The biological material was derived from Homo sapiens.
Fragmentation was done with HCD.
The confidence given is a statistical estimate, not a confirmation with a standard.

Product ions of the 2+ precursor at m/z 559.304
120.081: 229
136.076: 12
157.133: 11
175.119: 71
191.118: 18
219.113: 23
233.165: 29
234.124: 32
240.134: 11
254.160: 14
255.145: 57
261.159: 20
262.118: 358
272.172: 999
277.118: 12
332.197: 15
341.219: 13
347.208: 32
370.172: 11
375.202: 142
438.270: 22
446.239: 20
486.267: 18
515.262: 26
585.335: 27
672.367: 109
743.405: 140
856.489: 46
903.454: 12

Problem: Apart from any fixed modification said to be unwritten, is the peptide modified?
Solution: Yes, the following: carbamylation on the N-terminus.

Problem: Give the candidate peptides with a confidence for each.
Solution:
1) [Carbamyl]-AFLASVVDPR (99%)

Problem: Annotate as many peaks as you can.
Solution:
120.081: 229 Imm-F
136.076: 12 none
157.133: 11 none
175.119: 71 y1
191.118: 18 none
219.113: 23 none
233.165: 29 internal-FL-28
234.124: 32 a2
240.134: 11 none
254.160: 14 y2-18
255.145: 57 y2-17
261.159: 20 internal-FL
262.118: 358 b2
272.172: 999 y2
277.118: 12 none
332.197: 15 internal-FLA
341.219: 13 none
347.208: 32 a3
370.172: 11 y3-17
375.202: 142 b3
438.270: 22 none
446.239: 20 b4
486.267: 18 y4
515.262: 26 b5-18
585.335: 27 y5
672.367: 109 y6
743.405: 140 y7
856.489: 46 y8
903.454: 12 none

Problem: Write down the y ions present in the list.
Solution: y1, y2, y4, y5, y6, y7 and y8.

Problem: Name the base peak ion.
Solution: m/z 272.172: y2, the last 2 residues (PR), charge 1+.